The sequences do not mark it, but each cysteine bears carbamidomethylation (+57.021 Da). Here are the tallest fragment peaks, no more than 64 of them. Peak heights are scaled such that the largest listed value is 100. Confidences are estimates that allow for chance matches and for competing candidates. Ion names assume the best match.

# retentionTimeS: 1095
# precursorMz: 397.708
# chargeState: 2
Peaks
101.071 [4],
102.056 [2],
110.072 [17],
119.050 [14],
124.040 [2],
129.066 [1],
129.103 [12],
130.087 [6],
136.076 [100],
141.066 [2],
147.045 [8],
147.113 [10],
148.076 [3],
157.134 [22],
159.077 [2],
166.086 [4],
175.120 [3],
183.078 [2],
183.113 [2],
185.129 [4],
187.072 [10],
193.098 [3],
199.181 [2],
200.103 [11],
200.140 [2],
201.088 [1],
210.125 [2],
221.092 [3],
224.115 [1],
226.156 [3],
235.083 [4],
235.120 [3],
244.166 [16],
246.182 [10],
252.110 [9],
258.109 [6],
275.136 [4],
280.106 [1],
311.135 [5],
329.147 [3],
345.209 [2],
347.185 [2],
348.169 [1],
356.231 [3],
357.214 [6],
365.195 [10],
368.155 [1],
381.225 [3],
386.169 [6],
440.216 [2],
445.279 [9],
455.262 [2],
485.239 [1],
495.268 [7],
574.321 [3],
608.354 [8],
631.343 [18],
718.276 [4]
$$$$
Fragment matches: 147.113 y1 | 246.182 y2 | 445.279 y4 | 574.321 y5 | 631.343 y6 | 221.092 b2 | 129.103 y1-H2O | 130.087 y1-NH3 | 356.231 y3-H2O | 357.214 y3-NH3 | 193.098 a2 | 159.077 GE-CO internal | 183.078 EA-H2O internal | 187.072 GE internal | 200.103 AQ internal | 201.088 EA internal | 258.109 GEA internal | 311.135 EAQ-H2O internal | 329.147 EAQ internal | 386.169 GEAQ internal | 101.071 Q immonium | 102.056 E immonium | 136.076 Y immonium
Peptide: YGEAQVK (99%)
Modifications: none | Monoisotopic mass: 793.3970 Da | Backbone bonds with an ion: 5 of 6 | Source protein: 2,3-bisphosphoglycerate-dependent phosphoglycerate mutase (gpmA, A0AA87NRU3) | Residues: 104-110 | Residues the ladder does not order: A4-Q5

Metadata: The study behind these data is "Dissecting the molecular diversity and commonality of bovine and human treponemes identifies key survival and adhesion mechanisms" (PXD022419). Experimental condition: organism: Treponema sp. T19; material: cell pellet. Proteins were proteolysed with trypsin. The instrument used was Q Exactive.